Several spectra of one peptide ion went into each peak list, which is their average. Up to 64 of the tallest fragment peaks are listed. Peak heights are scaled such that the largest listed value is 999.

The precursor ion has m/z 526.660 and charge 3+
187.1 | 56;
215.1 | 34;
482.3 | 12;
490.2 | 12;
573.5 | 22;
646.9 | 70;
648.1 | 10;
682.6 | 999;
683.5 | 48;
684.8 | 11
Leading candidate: TLAFLLVAFKDVLK
Confidence: 0.60
Other possibilities: anything else - 0.40
Annotation:
187.1  a2
215.1  b2
573.5  y10 2+
646.9  y11 2+
682.6  y12 2+

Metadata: Sample: Schizosaccharomyces pombe. The fragments were produced by CID. MS2 resolution: low (0.5 m/z tolerance).